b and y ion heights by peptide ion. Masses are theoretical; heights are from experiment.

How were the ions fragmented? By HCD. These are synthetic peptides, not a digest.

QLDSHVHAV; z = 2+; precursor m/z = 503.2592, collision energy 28
118.086 / 14 "y1"; 189.123 / 44 "y2"; 242.150 / 20 "b2"; 281.658 / 11 "y5++"; 325.174 / 23 "y6++"; 326.182 / 64 "y3"
357.177 / 3 "b3"; 382.688 / 20 "y7++"; 409.201 / 22 "b7++"; 425.251 / 30 "y4"; 439.230 / 6 "y8++"; 444.720 / 38 "b8++"
562.310 / 20 "y5"; 581.268 / 6 "b5"; 649.342 / 28 "y6"; 680.336 / 11 "b6"; 764.369 / 100 "y7"; 817.395 / 8 "b7"
877.453 / 20 "y8"

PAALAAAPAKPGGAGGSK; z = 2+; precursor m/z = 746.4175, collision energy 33
147.113 / 1 "y1"; 169.097 / 20 "b2"; 234.145 / 1 "y2"; 240.134 / 61 "b3"; 291.166 / 1 "y3"; 348.188 / 3 "y4"
353.218 / 30 "b4"; 419.225 / 2 "y5"; 424.255 / 27 "b5"; 463.756 / 4 "y11++"; 476.246 / 2 "y6"; 495.293 / 32 "b6"
499.275 / 2 "y12++"; 533.268 / 2 "y7"; 534.793 / 2 "y13++"; 566.330 / 20 "b7"; 570.312 / 4 "y14++"; 626.854 / 4 "y15++"
630.321 / 66 "y8"; 662.373 / 6 "y16++"; 663.382 / 2 "b8"; 697.891 / 3 "y17++"; 758.416 / 9 "y9"; 829.453 / 5 "y10"
926.505 / 100 "y11"; 997.543 / 33 "y12"; 1068.580 / 33 "y13"; 1139.617 / 28 "y14"; 1252.701 / 5 "y15"; 1323.738 / 2 "y16"

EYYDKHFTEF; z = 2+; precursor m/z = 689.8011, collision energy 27
166.086 / 43 "y1"; 293.113 / 65 "b2"; 295.129 / 20 "y2"; 396.177 / 22 "y3"; 404.703 / 6 "y6++"; 456.177 / 4 "b3"
462.217 / 6 "y7++"; 492.217 / 6 "b7++"; 542.740 / 29 "b8++"; 543.245 / 24 "y4"; 543.748 / 67 "y8++"; 571.203 / 6 "b4"
607.262 / 84 "b9++"; 625.280 / 49 "y9++"; 680.304 / 41 "y5"; 699.298 / 4 "b5"; 808.399 / 41 "y6"; 836.357 / 8 "b6"
923.426 / 61 "y7"; 983.426 / 37 "b7"; 1084.473 / 27 "b8"; 1086.489 / 100 "y8"; 1213.516 / 10 "b9"; 1249.552 / 4 "y9"

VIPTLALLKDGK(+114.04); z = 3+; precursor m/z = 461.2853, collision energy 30
213.160 / 89 "b2"; 261.156 / 22 "y1"; 318.177 / 19 "y2"; 337.695 / 2 "y5++"; 429.756 / 3 "y7++"; 433.204 / 25 "y3"
536.822 / 5 "y9++"; 561.299 / 66 "y4"; 585.348 / 100 "y10++"; 674.383 / 95 "y5"; 787.467 / 82 "y6"; 858.504 / 99 "y7"
971.588 / 77 "y8"; 1072.636 / 33 "y9"

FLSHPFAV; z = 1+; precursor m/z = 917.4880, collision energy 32
189.123 / 4 "y2"; 261.160 / 7 "b2"; 336.192 / 10 "y3"; 433.245 / 81 "y4"; 485.251 / 100 "b4"; 570.303 / 14 "y5"
582.303 / 13 "b5"; 657.336 / 15 "y6"; 729.372 / 24 "b6"; 770.420 / 5 "y7"; 800.409 / 31 "b7"

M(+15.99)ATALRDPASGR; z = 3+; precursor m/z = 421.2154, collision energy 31
175.119 / 13 "y1"; 219.080 / 15 "b2"; 232.140 / 3 "y2"; 244.135 / 5 "y5++"; 319.172 / 22 "y3"; 320.127 / 1 "b3"
379.699 / 8 "y7++"; 390.210 / 10 "y4"; 436.241 / 26 "y8++"; 471.759 / 57 "y9++"; 487.262 / 100 "y5"; 522.283 / 83 "y10++"
557.802 / 39 "y11++"; 602.289 / 8 "y6"

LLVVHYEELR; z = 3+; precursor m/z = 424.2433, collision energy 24
175.119 / 3 "y1"; 227.175 / 16 "b2"; 288.203 / 13 "y2"; 417.246 / 3 "y3"; 423.709 / 100 "y6++"; 473.243 / 35 "y7++"
522.777 / 96 "y8++"; 546.288 / 10 "y4"; 579.319 / 64 "y9++"; 709.352 / 32 "y5"; 846.410 / 19 "y6"; 945.479 / 6 "y7"

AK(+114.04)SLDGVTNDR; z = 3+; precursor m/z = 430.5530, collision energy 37
175.119 / 34 "y1"; 253.122 / 3 "y4++"; 290.146 / 10 "y2"; 314.182 / 6 "b2"; 315.166 / 1 "b5++"; 401.214 / 6 "b3"
404.189 / 26 "y3"; 505.237 / 100 "y4"; 514.298 / 2 "b4"; 604.305 / 3 "y5"; 629.325 / 2 "b5"; 661.326 / 9 "y6"
686.347 / 7 "b6"; 776.353 / 4 "y7"

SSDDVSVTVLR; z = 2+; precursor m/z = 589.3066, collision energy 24
175.071 / 13 "b2"; 175.119 / 4 "y1"; 288.203 / 5 "y2"; 290.098 / 6 "b3"; 387.271 / 5 "y3"; 405.125 / 22 "b4"
488.319 / 23 "y4"; 504.194 / 22 "b5"; 545.791 / 1 "y10++"; 587.388 / 17 "y5"; 591.226 / 3 "b6"; 674.420 / 100 "y6"
690.294 / 2 "b7"; 773.488 / 16 "y7"; 888.515 / 15 "y8"; 1003.542 / 19 "y9"

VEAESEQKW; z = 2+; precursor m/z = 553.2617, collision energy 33
205.097 / 10 "y1"; 229.118 / 100 "b2"; 300.155 / 17 "b3"; 333.192 / 31 "y2"; 429.198 / 3 "b4"; 461.251 / 9 "y3"
590.293 / 3 "y4"; 677.325 / 15 "y5"; 806.368 / 8 "y6"; 877.405 / 35 "y7"; 1006.448 / 11 "y8"